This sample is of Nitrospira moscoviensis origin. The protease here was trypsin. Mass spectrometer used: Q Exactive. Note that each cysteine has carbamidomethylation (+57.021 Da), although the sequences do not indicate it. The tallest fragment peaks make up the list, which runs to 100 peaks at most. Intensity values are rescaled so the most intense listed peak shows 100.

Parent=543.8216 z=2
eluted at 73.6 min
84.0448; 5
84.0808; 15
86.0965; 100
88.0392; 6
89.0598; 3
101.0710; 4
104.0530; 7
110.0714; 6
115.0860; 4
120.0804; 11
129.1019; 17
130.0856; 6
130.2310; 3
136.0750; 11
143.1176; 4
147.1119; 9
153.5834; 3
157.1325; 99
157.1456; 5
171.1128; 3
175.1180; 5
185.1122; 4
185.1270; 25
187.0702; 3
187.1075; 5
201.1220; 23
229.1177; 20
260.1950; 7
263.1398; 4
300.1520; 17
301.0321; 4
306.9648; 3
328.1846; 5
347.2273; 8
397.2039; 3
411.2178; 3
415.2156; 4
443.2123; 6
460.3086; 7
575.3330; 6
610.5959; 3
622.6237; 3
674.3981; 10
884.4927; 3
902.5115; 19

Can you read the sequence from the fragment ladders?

The precursor's neutral mass is 1085.629 Da, given m/z 543.8216 and charge 2+.

y ladder, starting at 19.018 for water plus a proton, read from the C-terminus:
y1 147.1119: +128.0941 = K
y2 260.1950: +113.0831 = L/I
y3 347.2273: +87.0323 = S
y4 460.3086: +113.0813 = L/I
y5 575.3330: +115.0244 = D
y6 674.3981: +99.0651 = V
y8 902.5115: +228.1134 = a gap that may be D + L/I, or E + V (this step gives no order)
Interval from the last y ion to the full peptide (MH+): 184.12 = a gap that may be A + L/I (this step gives no order)

b ions read from the N-terminal end; the starting point is a proton (1.007):
b2 185.1270: +184.1197 = a gap that may be A + L/I (this step gives no order)
b3 300.1520: +115.0250 = D

b 300.1520 plus y 674.3981 differs from the neutral mass plus two protons by 113.09 = L/I

Result: {184.1197}DLVDLSLK, incomplete where a mass is shown. Each L may be isoleucine.

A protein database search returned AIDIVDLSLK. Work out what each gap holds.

Gap 184.1197 -> AI (184.121)
The whole peptide comes to 1085.633 Da, against 1085.629 measured.

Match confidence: confident, 99%
Labelled peaks:
ion	m/z
y1	147.1119
y2	260.1950
y3	347.2273
y4	460.3086
y5	575.3330
y6	674.3981
y8	902.5115
b2	185.1270
b3	300.1520
y1-H2O	129.1019
y1-NH3	130.0856
y8-H2O	884.4927
a2	157.1325
internal LS	201.1220
internal ID	229.1177
internal DIV	328.1846
internal VDLS	415.2156
internal DIVD	443.2123
immonium K-NH3	84.0808
immonium L/I	86.0965
immonium D	88.0392